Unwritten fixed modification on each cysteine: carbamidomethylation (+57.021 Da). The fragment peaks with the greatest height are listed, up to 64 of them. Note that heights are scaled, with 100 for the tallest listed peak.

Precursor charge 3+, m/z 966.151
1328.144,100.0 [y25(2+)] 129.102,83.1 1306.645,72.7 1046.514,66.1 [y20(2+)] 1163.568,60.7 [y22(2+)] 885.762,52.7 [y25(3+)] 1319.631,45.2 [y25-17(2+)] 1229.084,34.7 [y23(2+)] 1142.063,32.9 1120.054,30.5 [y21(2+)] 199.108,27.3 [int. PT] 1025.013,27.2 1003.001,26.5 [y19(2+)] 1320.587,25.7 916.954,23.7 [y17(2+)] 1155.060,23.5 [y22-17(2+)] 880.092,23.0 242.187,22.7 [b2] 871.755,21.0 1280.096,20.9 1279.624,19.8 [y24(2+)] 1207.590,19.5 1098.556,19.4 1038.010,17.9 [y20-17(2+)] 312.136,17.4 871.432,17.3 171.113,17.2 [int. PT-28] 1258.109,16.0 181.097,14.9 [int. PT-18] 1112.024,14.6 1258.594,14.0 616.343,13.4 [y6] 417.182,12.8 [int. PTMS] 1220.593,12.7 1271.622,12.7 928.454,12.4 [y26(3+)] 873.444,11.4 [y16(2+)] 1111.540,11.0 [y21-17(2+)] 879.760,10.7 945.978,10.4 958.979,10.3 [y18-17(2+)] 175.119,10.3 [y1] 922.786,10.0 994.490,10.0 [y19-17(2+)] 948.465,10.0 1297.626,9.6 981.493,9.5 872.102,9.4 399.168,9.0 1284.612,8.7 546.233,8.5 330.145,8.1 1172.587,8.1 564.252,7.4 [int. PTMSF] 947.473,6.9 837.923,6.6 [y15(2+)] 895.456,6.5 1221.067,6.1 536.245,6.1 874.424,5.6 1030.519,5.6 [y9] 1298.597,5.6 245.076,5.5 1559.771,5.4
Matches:
  LKPTMSFSATSASSLAR(cit)EEREPSISGR (probable, 85%)
  something unlisted (outside chance, 15%)
Modifications: citrullination on R17
Theoretical neutral mass: 2895.4396 Da
Organism: Bos taurus
Measured neutral mass: 2895.431 Da

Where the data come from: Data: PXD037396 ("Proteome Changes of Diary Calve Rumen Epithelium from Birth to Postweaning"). The material is from Bos taurus. Recorded for this sample: strain: Holstein; material: rumen epithelium. Digestion: trypsin. The spectra come from Q Exactive HF, and fragmentation was by HCD.